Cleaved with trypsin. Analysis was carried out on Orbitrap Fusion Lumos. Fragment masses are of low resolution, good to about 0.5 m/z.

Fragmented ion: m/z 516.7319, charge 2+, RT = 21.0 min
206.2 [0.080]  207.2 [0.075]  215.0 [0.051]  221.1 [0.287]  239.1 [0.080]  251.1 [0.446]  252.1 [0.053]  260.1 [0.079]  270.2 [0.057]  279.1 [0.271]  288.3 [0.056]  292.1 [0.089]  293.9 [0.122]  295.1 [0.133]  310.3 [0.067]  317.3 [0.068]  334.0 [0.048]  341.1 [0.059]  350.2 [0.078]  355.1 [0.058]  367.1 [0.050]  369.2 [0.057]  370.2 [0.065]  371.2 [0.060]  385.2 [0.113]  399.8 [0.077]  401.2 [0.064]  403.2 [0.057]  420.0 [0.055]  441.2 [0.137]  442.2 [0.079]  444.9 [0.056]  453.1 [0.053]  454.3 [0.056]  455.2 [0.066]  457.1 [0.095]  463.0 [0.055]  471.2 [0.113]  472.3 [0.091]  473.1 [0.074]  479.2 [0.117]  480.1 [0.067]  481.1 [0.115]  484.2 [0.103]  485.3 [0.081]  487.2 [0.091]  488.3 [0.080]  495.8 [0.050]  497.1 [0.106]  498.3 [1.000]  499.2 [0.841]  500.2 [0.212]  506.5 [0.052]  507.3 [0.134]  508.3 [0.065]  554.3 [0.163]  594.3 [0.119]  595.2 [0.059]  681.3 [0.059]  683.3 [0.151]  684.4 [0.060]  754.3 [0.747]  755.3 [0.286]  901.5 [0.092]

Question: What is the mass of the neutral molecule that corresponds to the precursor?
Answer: 1031.449 Da, i.e. (m/z − 1.00728) × 2.

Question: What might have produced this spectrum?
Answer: MFAEIM[Oxidation]M[Oxidation]K (prob. 99%)

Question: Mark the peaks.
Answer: 754.3 [y6], 251.1 [a2], 755.3 [y6 13C], 279.1 [b2], 554.3 [y4], 683.3 [y5], 441.2 [y3], 479.2 [b4], 901.5 [y7], 350.2 [b3], 684.4 [y5 13C]

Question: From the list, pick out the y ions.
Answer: y3, y4, y5, y6 and y7.

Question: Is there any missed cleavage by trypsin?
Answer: The peptide contains none.

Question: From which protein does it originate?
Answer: U4/U6 small nuclear ribonucleoprotein Prp31 (PRPF31, Q8WWY3), residues 59 to 66.

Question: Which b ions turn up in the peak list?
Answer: b2, b3 and b4.